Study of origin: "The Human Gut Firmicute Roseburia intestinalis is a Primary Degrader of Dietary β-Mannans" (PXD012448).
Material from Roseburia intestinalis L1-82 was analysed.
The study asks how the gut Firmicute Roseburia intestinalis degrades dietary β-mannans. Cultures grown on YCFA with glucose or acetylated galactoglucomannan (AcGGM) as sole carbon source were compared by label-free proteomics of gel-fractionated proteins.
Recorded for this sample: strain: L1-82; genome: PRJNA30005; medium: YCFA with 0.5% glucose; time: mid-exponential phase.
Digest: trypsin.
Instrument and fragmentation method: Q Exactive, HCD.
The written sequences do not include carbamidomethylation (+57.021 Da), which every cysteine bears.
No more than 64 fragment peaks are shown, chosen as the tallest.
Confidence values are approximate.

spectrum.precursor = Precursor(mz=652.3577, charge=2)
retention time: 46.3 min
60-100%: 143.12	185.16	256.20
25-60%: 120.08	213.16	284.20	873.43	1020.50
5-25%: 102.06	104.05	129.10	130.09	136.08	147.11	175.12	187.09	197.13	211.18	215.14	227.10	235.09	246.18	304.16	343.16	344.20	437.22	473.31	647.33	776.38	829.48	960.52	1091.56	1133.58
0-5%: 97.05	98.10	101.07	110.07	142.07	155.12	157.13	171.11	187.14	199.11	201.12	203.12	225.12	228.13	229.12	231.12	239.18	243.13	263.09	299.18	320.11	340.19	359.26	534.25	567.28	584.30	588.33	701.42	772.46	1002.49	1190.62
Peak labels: {"y1": 147.11, "y2": 246.18, "y3": 359.26, "y4": 473.31, "y5": 588.33, "y6": 701.42, "y7": 772.46, "y8": 829.48, "y9": 960.52, "y10": 1091.56, "y11": 1190.62, "b2": 213.16, "b3": 344.20, "y1-H2O": 129.10, "y1-NH3": 130.09, "a2": 185.16, "int MMG": 320.11, "int LDN": 343.16, "immonium M": 104.05}
Suggested sequence: IVMMGALDNLVK
Est. probability: 99%
Mods: none | Cleavages seen: 11 of 11 | From protein: N-acetyl-gamma-glutamyl-phosphate reductase (argC, C7GEI3) | Organism: Roseburia intestinalis | Order not fixed by the main ion series: none